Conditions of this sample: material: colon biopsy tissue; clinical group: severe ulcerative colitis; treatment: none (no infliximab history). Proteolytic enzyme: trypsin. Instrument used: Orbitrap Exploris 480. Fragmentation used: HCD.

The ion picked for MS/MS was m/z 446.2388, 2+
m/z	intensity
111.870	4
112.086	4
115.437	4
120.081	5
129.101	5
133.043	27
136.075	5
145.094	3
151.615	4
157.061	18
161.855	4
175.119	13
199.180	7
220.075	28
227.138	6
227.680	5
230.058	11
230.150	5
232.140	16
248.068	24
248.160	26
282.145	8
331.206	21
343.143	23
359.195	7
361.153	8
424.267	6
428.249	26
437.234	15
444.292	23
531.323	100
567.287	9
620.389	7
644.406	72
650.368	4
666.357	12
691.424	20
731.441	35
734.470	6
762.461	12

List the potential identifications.
C[+57.0215]SLSLVGR (0.99)

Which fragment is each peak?
531.323 → y5
644.406 → y6
731.441 → y7
220.075 → a2
133.043 → a1
248.068 → b2
444.292 → y4
343.143 → b3-H2O
331.206 → y3
232.140 → y2
437.234 → precursor-H2O^2+
175.119 → y1
230.058 → b2-H2O
361.153 → b3
112.086 → imm(R-NH3)

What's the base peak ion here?
The ion at m/z 531.323 is y5, corresponding to the last 5 residues (SLVGR), charge 1+.

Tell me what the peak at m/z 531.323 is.
m/z: 531.323 | Ion: y5 | Description: the last 5 residues (SLVGR), charge 1+

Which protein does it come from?
Four and a half LIM domains protein 2 (FHL2, Q14192), residues 254 to 261.

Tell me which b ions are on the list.
b2 and b3.